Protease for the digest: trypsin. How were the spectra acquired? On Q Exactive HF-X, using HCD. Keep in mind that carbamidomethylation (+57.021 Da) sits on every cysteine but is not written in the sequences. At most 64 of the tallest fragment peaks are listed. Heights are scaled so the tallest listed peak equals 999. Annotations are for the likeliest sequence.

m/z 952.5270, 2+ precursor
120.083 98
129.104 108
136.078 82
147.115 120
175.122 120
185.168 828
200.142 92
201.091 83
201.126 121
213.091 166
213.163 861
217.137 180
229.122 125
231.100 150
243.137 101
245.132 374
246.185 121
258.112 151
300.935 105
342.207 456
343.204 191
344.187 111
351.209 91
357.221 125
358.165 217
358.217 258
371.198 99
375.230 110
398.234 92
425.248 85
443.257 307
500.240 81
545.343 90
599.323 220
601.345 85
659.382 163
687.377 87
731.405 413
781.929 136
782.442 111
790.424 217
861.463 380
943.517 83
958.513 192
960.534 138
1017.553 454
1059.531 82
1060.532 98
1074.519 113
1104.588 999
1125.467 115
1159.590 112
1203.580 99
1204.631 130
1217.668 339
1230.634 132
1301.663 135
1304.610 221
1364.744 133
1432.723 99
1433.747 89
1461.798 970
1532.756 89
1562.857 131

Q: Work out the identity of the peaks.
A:
mz,ion
120.08,imm. F
129.10,y1-H2O
147.12,y1
185.17,a2
201.13,internal-IS
213.09,internal-ET-H2O
213.16,b2
217.14,internal-PF-CO
229.12,internal-EV
231.10,internal-ET
243.14,internal-IE
245.13,internal-PF
246.19,y2
342.21,b3
344.19,internal-IET
357.22,y3-H2O
358.22,internal-PFI
375.23,y3
425.25,b4-H2O
443.26,b4
545.34,y5
601.35,internal-PFISGV
659.38,y6
687.38,b6
731.41,y14++
781.93,y15++
790.42,y7
861.46,y8
943.52,precursor-H2O++
960.53,y9
1017.55,y10
1104.59,y11
1217.67,y12
1364.74,y13
1461.80,y14
1562.86,y15

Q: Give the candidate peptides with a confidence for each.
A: VIETPFISGVAMNGIEVK
Probability: 0.99
Close rivals: none